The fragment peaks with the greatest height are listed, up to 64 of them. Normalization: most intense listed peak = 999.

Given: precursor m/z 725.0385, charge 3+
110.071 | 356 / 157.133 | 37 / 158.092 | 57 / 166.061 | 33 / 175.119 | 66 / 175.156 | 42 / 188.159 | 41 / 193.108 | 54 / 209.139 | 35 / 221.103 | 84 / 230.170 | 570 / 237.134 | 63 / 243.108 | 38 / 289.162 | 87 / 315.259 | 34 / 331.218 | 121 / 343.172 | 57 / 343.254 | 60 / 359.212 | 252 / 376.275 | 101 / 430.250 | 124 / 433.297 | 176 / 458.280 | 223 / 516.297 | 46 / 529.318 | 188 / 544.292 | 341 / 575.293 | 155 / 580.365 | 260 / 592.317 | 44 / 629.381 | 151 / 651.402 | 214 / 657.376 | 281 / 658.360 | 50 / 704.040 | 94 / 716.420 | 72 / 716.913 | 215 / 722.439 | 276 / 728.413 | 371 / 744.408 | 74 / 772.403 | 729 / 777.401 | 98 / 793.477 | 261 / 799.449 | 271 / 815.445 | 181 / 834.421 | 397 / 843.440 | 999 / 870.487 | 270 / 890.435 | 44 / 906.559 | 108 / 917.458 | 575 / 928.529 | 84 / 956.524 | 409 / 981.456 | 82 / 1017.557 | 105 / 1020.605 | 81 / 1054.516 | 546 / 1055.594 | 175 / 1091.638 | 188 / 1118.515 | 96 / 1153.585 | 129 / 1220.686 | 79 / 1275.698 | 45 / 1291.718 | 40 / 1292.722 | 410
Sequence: [+229.1629]-LDAENAIVHM[+15.9949]GGQW[+3.9949]LGGR (very likely)
PTMs: a TMT 6/10/11-plex tag on the N-terminus, oxidation on M10 and oxidation to kynurenine on W14 | Precursor error: -0.6 ppm | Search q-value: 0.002 | From protein: Nucleolysin TIAR (Tial1, P70318) | Residues: 166-183 | Species: Mus musculus | Stretches of unproven order: G12-Q13, W14-L15
Peak labels:
110.071 | 356 (Imm-H) / 157.133 | 37 (unknown) / 158.092 | 57 (y1-NH3) / 166.061 | 33 (unknown) / 175.119 | 66 (y1) / 175.156 | 42 (unknown) / 188.159 | 41 (unknown) / 193.108 | 54 (unknown) / 209.139 | 35 (unknown) / 221.103 | 84 (unknown) / 230.170 | 570 (whole tag) / 237.134 | 63 (unknown) / 243.108 | 38 (internal GGQ) / 289.162 | 87 (y3) / 315.259 | 34 (a1) / 331.218 | 121 (unknown) / 343.172 | 57 (unknown) / 343.254 | 60 (b1) / 359.212 | 252 (unknown) / 376.275 | 101 (unknown) / 430.250 | 124 (unknown) / 433.297 | 176 (unknown) / 458.280 | 223 (b2) / 516.297 | 46 (unknown) / 529.318 | 188 (b3) / 544.292 | 341 (unknown) / 575.293 | 155 (y5-NH3) / 580.365 | 260 (unknown) / 592.317 | 44 (y5) / 629.381 | 151 (unknown) / 651.402 | 214 (unknown) / 657.376 | 281 (unknown) / 658.360 | 50 (b4) / 704.040 | 94 (unknown) / 716.420 | 72 (unknown) / 716.913 | 215 (unknown) / 722.439 | 276 (unknown) / 728.413 | 371 (unknown) / 744.408 | 74 (a5) / 772.403 | 729 (b5) / 777.401 | 98 (y7) / 793.477 | 261 (unknown) / 799.449 | 271 (unknown) / 815.445 | 181 (a6) / 834.421 | 397 (y8) / 843.440 | 999 (b6) / 870.487 | 270 (unknown) / 890.435 | 44 (unknown) / 906.559 | 108 (unknown) / 917.458 | 575 (y9-CH4SO) / 928.529 | 84 (a7) / 956.524 | 409 (b7) / 981.456 | 82 (y9) / 1017.557 | 105 (unknown) / 1020.605 | 81 (unknown) / 1054.516 | 546 (y10-CH4SO) / 1055.594 | 175 (b8) / 1091.638 | 188 (unknown) / 1118.515 | 96 (y10) / 1153.585 | 129 (y11-CH4SO) / 1220.686 | 79 (unknown) / 1275.698 | 45 (unknown) / 1291.718 | 40 (unknown) / 1292.722 | 410 (unknown)

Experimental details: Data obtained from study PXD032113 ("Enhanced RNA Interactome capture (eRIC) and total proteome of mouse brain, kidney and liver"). Taxon: Mus musculus. Sample details: strain: C57BL/6J; genotype: wild type. The proteins underwent trypsin digestion. The spectra were recorded on Orbitrap Fusion Lumos.